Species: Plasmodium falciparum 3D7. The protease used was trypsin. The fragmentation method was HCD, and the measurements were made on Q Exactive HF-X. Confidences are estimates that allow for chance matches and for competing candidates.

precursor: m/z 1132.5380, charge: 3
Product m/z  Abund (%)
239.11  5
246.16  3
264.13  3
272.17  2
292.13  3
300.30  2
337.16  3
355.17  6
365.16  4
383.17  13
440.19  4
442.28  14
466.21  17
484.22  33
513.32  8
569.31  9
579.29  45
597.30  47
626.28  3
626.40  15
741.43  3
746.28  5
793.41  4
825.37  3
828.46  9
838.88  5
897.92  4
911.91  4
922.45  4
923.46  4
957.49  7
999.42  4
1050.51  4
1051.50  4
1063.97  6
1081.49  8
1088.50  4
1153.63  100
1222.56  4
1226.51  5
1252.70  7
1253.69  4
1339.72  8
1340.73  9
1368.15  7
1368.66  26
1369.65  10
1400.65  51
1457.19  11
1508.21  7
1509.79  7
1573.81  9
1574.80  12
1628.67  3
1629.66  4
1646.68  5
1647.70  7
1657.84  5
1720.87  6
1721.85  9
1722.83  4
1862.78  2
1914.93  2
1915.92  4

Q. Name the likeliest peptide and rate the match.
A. SGTHTLPVEQGDMQGHFSM(+15.99)SVPVESDIAPVAR, 99%

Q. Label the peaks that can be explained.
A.
| m/z | ion |
|---|---|
| 1153.63 | y11 |
| 597.30 | b6 |
| 579.29 | b6-18 |
| 484.22 | b5 |
| 466.21 | b5-18 |
| 626.40 | y6 |
| 442.28 | y4 |
| 383.17 | b4 |
| 1340.73 | y13 M+1 |
| 1573.81 | y15 |
| 569.31 | a6 |
| 828.46 | y8 |
| 513.32 | y5 |
| 1339.72 | y13 |
| 957.49 | y9 |
| 1252.70 | y12 |
| 1509.79 | y15-64 |
| 355.17 | a4 |
| 1720.87 | y16 |
| 1063.97 | b20-17^2 |
| 239.11 | internal TH |
| 1050.51 | b10 |
| 793.41 | b8 |
| 923.46 | b9 M+1 |
| 1222.56 | b12 |
| 1915.92 | y18 M+1 |
| 922.45 | b9 |
| 911.91 | b17^2 |
| 365.16 | b4-18 |
| 626.28 | internal PVEQGD |
| 246.16 | y2 |
| 741.43 | y7 |
| 1914.93 | y18 |

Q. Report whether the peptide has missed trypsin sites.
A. The peptide contains none.

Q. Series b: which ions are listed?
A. b4, b5, b6, b8, b9, b10, b12 and b17.

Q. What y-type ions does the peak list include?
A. y2, y4, y5, y6, y7, y8, y9, y11, y12, y13, y15, y16 and y18.

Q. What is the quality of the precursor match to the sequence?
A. The calculated m/z equals 1132.5380; accordingly, the error equals 0.0 ppm.